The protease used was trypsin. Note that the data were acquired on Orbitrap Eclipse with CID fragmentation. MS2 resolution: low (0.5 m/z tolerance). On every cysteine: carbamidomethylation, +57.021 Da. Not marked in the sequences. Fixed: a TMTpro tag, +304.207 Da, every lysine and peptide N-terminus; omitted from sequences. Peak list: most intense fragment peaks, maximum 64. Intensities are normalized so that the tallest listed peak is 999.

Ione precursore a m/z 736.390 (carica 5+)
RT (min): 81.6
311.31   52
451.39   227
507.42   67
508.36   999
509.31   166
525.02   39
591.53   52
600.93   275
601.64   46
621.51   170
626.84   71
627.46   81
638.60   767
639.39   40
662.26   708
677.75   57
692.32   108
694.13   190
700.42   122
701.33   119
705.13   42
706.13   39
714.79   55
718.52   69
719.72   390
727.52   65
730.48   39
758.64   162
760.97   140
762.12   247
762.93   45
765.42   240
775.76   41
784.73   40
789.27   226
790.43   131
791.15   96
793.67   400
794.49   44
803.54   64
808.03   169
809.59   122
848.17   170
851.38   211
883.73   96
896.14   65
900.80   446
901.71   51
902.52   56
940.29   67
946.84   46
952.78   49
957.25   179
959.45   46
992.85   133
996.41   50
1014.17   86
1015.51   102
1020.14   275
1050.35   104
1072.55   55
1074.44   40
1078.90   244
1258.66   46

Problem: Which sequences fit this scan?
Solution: VVVDEGDRVIEGQVLADGPATEDGEMALGK
How sure: 99%

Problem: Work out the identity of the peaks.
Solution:
y3(2+): 311.31
y1: 451.39
y2: 508.36
y2 13C: 509.31
y3: 621.51
y9(2+): 627.46
y4: 692.32
b10(2+): 694.13
b11(2+): 758.64
y12(2+): 762.12
y14(2+): 848.17
b13(2+): 851.38
y15(2+): 883.73
b14(2+): 900.80
y16(2+): 940.29
y6: 952.78
b15(2+): 957.25
b16(2+): 992.85
b17(2+): 1050.35
b18(2+): 1078.90

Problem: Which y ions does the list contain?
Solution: y1, y2, y3, y4, y6, y9, y12, y14, y15 and y16.

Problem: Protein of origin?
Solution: DNA-directed RNA polymerase subunit beta (rpoB, A0A5P2AQG2), residues 673 to 702.

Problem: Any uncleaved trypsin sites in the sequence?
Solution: Yes; the enzyme missed 1, after R8.